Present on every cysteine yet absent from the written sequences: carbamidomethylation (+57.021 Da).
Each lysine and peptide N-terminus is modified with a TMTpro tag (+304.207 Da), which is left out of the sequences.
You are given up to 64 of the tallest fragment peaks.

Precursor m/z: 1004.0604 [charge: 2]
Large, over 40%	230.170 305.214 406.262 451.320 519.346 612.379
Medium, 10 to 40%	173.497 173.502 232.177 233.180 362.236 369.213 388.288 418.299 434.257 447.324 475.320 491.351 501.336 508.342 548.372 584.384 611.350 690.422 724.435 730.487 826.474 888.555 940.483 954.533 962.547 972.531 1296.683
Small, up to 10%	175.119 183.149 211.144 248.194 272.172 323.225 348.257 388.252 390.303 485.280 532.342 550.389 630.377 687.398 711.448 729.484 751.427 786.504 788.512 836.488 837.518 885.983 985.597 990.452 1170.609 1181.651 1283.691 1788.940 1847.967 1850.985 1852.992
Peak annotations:
y(1)	451.320
b(3)	612.379
cleaved tag	305.214
b(1)	362.236
b(2)	475.320
y(2)	611.350
b(5)	826.474
a(3)	584.384
y(3)	724.435
a(2)	447.324
y(8)	1296.683
b(6)	954.533
y(7)	1181.651
b(4)	711.448
y(4)	837.518
b(9)	1283.691
b(8)	1170.609
Suggested sequence: GIHVDQSELLCK
Confidence: almost certain
Alternatives: n/a
PTMs: only the fixed ones; Formula: C75[13C]14H149N19[15N]4O26S; Intensity explained: 31%; Bonds covered: 10 of 11; Observed mass: 2006.106 Da; Residues whose order the peaks leave open: S7-E8

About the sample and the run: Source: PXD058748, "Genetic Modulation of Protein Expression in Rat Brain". The sample under study is from Rattus norvegicus. The sample: material: whole brain. Digest: trypsin. Spectra were recorded on Orbitrap Fusion using HCD fragmentation.